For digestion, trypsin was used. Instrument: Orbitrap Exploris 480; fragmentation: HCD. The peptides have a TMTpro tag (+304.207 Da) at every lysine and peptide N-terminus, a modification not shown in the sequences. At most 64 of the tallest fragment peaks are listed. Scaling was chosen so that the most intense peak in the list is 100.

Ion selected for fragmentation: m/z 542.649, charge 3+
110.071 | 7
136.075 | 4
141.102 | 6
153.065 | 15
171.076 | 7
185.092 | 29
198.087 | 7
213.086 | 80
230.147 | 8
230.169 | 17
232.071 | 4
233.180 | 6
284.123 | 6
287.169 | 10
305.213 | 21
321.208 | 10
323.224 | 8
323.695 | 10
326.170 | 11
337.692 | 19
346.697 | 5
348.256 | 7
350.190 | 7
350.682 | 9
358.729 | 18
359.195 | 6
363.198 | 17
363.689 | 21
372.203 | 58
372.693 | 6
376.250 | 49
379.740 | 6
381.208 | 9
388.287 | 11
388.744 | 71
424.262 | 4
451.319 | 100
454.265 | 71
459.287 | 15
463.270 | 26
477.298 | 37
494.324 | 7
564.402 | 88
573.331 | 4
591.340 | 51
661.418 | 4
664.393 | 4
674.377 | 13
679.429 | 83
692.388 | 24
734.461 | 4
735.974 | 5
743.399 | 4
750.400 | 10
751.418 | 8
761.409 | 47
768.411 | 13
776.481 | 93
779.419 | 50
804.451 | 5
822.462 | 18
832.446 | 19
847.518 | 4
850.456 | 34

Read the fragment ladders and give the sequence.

At charge 3+, a precursor m/z of 542.649 gives a neutral mass of 1624.925 Da.

y ions: C-terminus first, starting mass water plus a proton (19.018):
y1 451.319: +432.301 = K(+304.21)
y2 564.402: +113.083 = L/I
y3 679.429: +115.027 = D
y4 776.481: +97.052 = P
y5 847.518: +71.037 = A
Spacing between the final y ion and MH+: 778.41 = a gap, left open

b series, reading in from the N-terminus, initial value a proton (1.007):
b1 376.250: +375.243 = A with the terminal +304.21
b2 477.298: +101.048 = T
b3 591.340: +114.042 = N
b4 692.388: +101.048 = T
b5 779.419: +87.031 = S
b6 850.456: +71.037 = A

The matching peptide is ATNTSAPDLK; 1624.928 Da is its calculated mass. Telling L from I takes more than these masses.

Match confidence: secure
Matched peaks:
451.319: y1
564.402: y2
679.429: y3
776.481: y4
388.744: y4++
847.518: y5
424.262: y5++
376.250: b1
477.298: b2
591.340: b3
692.388: b4
779.419: b5
850.456: b6
661.418: y3-H2O
379.740: y4-H2O++
459.287: b2-H2O
573.331: b3-H2O
674.377: b4-H2O
761.409: b5-H2O
832.446: b6-H2O
348.256: a1
664.393: a4
822.462: a6
185.092: internal PD-CO
213.086: internal PD
284.123: internal APD
326.170: internal PDL
305.213: tag ion